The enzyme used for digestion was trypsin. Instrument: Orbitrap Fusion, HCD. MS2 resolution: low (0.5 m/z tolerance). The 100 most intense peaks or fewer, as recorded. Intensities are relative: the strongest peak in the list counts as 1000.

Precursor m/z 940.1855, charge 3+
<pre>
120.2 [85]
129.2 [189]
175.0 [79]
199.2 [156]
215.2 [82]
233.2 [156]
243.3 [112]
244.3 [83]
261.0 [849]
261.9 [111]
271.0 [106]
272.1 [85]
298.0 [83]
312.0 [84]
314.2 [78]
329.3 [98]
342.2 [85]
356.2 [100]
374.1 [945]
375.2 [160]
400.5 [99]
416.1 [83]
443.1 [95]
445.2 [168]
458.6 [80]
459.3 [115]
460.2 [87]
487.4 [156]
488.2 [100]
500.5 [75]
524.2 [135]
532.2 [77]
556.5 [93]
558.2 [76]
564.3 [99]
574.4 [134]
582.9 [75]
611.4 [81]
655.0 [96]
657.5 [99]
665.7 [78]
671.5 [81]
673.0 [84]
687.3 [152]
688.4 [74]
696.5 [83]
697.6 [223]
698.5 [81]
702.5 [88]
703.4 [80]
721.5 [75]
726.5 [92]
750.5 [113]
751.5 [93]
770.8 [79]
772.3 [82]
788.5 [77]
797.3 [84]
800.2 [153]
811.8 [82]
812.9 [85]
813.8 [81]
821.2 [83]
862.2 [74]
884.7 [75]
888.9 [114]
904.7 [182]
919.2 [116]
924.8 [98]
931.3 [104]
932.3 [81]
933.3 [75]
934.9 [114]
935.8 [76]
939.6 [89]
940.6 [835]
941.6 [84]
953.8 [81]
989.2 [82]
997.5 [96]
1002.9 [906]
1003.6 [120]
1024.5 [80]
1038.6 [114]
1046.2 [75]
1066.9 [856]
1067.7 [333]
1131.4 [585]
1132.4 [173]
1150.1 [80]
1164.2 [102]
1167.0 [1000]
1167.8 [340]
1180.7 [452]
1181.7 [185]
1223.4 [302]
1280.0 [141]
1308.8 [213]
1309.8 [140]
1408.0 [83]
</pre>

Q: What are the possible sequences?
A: MELIAEGAPVSVTLVKPASIDTPLPNR, 99%

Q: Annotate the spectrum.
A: y1 = 175.0, y11 = 1180.7, y12 = 1308.8, y12 2+ = 655.0, y13 = 1408.0, y19 2+ = 1002.9, y20 2+ = 1038.6, y21 2+ = 1066.9, y22 2+ = 1131.4, y23 2+ = 1167.0, y24 2+ = 1223.4, y25 2+ = 1280.0, b2 = 261.0, b3 = 374.1, b4 = 487.4, b5 = 558.2, b6 = 687.3, b3-H2O = 356.2, b7-H2O = 726.5, a2 = 233.2, y6 or b14-H2O 2+ = 697.6, b3 isotope = 375.2, b6 isotope = 688.4, y11 isotope = 1181.7, y12 isotope = 1309.8

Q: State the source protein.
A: SDR family NAD(P)-dependent oxidoreductase (KEC54_00105, A0AAX3WFH8), residues 169 to 195 (not unique: other genes encoding it, 2).